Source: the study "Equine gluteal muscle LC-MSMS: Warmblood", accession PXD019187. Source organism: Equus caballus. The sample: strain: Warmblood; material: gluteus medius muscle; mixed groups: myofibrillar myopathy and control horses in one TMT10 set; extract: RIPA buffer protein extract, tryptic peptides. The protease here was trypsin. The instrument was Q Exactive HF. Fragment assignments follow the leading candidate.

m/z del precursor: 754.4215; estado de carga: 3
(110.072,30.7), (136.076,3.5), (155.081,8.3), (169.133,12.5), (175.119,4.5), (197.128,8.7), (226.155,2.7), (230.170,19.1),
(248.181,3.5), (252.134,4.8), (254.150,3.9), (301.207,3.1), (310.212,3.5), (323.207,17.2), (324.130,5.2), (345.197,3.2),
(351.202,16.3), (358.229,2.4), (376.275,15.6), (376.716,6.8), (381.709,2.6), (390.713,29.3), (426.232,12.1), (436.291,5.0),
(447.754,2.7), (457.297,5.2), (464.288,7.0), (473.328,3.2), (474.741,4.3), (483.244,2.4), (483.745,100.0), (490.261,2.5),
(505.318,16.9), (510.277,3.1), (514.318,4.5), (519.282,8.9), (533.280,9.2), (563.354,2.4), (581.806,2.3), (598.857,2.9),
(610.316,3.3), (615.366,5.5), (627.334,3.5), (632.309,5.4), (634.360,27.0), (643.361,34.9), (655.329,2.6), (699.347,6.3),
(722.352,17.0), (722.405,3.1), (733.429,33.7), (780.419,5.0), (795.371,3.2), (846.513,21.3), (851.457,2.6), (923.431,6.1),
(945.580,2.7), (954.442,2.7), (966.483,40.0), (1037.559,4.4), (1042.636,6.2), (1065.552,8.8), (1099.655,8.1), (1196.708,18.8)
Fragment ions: y1 +K[TMT6plex] (376.275) | y2 +E (505.318) | y3 +E (634.360) | y4 +V (733.429) | y5 +I (846.513) | y6 +V (945.580) | y7 +P (1042.636) | y8 +G (1099.655) | y9 +P (1196.708) | y9 2+ (598.857) | b1 +[TMT6plex]-A (301.207) | b2 +G (358.229) | b3 +V (457.297) | b4 +G (514.318) | b5 +E (643.361) | b6 +H (780.419) | b6 2+ (390.713) | b7 +A (851.457) | b7 2+ (426.232) | b8 +D (966.483) | b8 2+ (483.745) | b9 +V (1065.552) | b9 2+ (533.280) | b10 2+ +P (581.806) | b11 2+ +G (610.316) | y6-H2O 2+ (464.288) | b6-H2O 2+ (381.709) | b8-H2O 2+ (474.741) | a5 (615.366) | a9 (1037.559) | PG internal (155.081) | VP-CO internal (169.133) | VP internal (197.128) | PGP internal (252.134) | VPG internal (254.150) | PVI internal (310.212) | GEH internal (324.130) | VPGP internal (351.202) | PGPVIV internal (563.354) | immonium H (110.072) | cleaved tag (230.170)
First choice: [TMT6plex]-AGVGEHADVPGPVIVEEK[TMT6plex]
Certainty: firm, 99%
Runners-up: none in contention
Modifications: a TMT 6/10/11-plex tag on the N-terminus and a TMT 6/10/11-plex tag on K18 | Precursor mass error: -1.9 ppm | Bond coverage: 17 of 17 | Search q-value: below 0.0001 | Source protein: Titin (TTN, A0A5F5PKC5) | Location: 23809-23826 | Species: Equus caballus | Measured neutral mass: 2260.243 Da | Order not fixed by the main ion series: none